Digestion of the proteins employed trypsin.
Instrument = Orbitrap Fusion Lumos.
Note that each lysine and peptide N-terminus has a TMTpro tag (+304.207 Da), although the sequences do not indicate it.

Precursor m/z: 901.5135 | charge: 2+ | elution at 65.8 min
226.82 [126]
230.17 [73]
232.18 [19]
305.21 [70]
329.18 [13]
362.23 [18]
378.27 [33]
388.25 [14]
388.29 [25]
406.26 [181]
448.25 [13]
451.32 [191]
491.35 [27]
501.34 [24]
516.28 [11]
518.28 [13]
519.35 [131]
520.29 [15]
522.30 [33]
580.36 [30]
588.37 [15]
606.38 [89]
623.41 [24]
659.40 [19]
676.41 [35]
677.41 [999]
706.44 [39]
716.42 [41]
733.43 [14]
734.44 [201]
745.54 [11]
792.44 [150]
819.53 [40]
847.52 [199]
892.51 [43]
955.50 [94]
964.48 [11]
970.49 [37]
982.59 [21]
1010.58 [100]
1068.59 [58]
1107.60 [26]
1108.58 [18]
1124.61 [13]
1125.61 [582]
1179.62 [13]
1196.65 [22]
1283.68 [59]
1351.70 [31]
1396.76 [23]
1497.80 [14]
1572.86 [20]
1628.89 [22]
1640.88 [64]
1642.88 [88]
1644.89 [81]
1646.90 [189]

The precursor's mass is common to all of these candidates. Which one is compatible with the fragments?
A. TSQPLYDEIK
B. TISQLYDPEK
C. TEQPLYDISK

Choose B, TISQLYDPEK. Matching b and y ions: 4 for A, 17 for B and 4 for C.

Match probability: 99%
Identified fragments:
677.41: y3
1125.61: b7
734.44: b4
847.52: b5
451.32: y1
406.26: b1
792.44: y4
519.35: b2
1010.58: b6
955.50: y5
606.38: b3
305.21: cleaved tag
1283.68: y8
1068.59: y6
892.51: precursor-H2O++
716.42: b4-H2O
819.53: a5
706.44: a4
378.27: a1
1351.70: b9
580.36: y2
491.35: a2
1107.60: b7-H2O
501.34: b2-H2O
1396.76: y9
1196.65: y7
982.59: a6
659.40: y3-H2O
1108.58: b7-NH3
588.37: b3-H2O
1179.62: y7-NH3
329.18: int. ISQ